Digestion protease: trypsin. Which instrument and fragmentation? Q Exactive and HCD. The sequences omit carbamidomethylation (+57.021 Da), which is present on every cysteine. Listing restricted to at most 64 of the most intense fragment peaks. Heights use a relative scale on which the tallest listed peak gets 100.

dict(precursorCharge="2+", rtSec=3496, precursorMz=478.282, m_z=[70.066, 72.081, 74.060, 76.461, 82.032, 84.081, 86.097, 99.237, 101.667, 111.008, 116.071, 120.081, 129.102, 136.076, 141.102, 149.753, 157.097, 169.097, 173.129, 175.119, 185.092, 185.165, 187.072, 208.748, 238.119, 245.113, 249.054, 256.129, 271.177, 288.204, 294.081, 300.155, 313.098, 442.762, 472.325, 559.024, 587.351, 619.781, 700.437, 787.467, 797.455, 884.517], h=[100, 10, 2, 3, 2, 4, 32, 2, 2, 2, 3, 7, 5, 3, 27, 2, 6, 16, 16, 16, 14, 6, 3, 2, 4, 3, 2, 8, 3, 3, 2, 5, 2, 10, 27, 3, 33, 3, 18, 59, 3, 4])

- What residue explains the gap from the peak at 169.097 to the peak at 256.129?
  A difference of 87.032 is observed; it matches serine (S), residue mass 87.032.

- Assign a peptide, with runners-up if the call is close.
    APSIDALLR, confident

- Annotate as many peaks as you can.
  m/z 70.07: immonium P
m/z 86.10: immonium L/I
m/z 141.10: a2
m/z 157.10: internal-PS-CO
m/z 169.10: b2
m/z 175.12: y1
m/z 185.09: internal-PS
m/z 187.07: internal-DA
m/z 238.12: b3-H2O
m/z 256.13: b3
m/z 271.18: y2-NH3
m/z 288.20: y2
m/z 300.16: internal-IDA
m/z 442.76: y8++
m/z 472.33: y4
m/z 587.35: y5
m/z 700.44: y6
m/z 787.47: y7
m/z 884.52: y8

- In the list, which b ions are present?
  b2 and b3.